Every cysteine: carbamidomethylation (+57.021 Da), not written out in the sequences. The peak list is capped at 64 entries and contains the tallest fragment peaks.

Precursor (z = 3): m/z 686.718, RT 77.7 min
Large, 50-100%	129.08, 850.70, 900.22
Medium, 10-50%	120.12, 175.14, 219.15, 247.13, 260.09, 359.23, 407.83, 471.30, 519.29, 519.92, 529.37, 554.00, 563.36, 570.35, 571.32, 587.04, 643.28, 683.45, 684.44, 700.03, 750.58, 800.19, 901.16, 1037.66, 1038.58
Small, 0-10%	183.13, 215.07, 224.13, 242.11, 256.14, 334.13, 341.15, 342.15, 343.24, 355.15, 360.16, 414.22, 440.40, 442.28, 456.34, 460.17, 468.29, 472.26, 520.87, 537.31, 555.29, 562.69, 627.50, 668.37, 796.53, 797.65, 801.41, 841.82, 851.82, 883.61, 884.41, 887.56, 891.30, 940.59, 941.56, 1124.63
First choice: MKVTVTILDQDLRADALR
Certainty: firm, 99%
Next best: none found
Chemical formula: C88H156N26O28S
Monoisotopic mass: 2057.1303 Da
Intensity explained: 49%
Order not shown by the fragments: M1-K2, V3-T4, Q10-D11, L12-L17
Explained peaks:
mz,ion
175.14,y1
242.11,b2-18
260.09,b2
341.15,b3-18 or y3-18
359.23,y3 or b3
407.83,y7(2+)
442.28,b4-18
460.17,b4
529.37,y9(2+)
587.04,y10(2+)
683.45,y6-18
684.44,y6-18+i
700.03,y12(2+)
750.58,y13(2+)
796.53,y7-18
800.19,y14(2+)
850.70,y15(2+) or b15(2+)
900.22,y16(2+)

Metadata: Species in the dataset: Rhizobium sp. Leaf68 and Sphingomonas sp. Leaf257. Protein digestion was performed with trypsin. How were the spectra acquired? On Orbitrap Fusion, using HCD. Fragments were measured at unit resolution, so match them within 0.5 m/z.